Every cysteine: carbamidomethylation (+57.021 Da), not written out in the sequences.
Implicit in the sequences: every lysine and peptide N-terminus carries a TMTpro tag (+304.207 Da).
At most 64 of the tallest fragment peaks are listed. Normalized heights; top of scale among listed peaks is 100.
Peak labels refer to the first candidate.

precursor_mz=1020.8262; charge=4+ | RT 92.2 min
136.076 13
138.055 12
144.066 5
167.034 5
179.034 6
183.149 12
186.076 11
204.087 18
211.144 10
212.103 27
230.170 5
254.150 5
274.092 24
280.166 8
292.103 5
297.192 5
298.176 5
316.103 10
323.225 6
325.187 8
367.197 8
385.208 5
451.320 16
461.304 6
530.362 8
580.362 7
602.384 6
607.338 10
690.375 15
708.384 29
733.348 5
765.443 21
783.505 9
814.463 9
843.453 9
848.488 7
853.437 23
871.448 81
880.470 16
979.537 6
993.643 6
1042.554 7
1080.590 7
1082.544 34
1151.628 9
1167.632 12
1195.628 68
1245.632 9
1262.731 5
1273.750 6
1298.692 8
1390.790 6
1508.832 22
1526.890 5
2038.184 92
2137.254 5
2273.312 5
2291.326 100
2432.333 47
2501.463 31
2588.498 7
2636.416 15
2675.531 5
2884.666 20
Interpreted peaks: 451.32 (y1), 580.36 (y2), 765.44 (y4), 880.47 (y5), 979.54 (y6), 1080.59 (y7), 1151.63 (y8), 1298.69 (y9), 1508.83 (y11), 2038.18 (y13), 2137.25 (y14), 2291.33 (y16), 2501.46 (y18), 2588.50 (y19), 2675.53 (y20), 607.34 (b4), 708.38 (b5), 871.45 (b6), 1082.54 (b8), 1195.63 (b9), 2273.31 (y16-H2O), 690.38 (b5-H2O), 853.44 (b6-H2O), 843.45 (a6), 1167.63 (a9), 183.15 (internal IP-CO), 211.14 (internal IP), 212.10 (internal PN), 254.15 (internal PGV), 280.17 (internal PLS-H2O), 298.18 (internal PLS), 325.19 (internal PNI), 385.21 (internal PLSS), 530.36 (internal PK), 783.51 (internal PGVPK), 136.08 (imm. Y)
Suggested sequence: SSGATYPNIPLSSPLPGVPKPIFATVDGQEK - confident, 99%
PTMs: only the fixed ones
Chemical formula: C168[13C]21H302N38[15N]6O54
Monoisotopic mass: 4079.2765 Da
Precursor mass error: -0.2 ppm
Cleavages seen: 20 of 30
Protein match: Mitochondrial-processing peptidase subunit alpha (Pmpca, P20069)
Organism: Rattus norvegicus
Neutral mass: 4079.276 Da

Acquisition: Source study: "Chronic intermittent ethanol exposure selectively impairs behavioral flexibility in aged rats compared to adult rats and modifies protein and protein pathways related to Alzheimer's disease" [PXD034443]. The sample was taken from Rattus norvegicus. The sample: material: hippocampus; time: young adult (8 weeks old at start); tmt mix: ethanol gavage and water gavage rats; fraction: 15. Enzymatic digestion was performed using trypsin. The instrument was Q Exactive HF.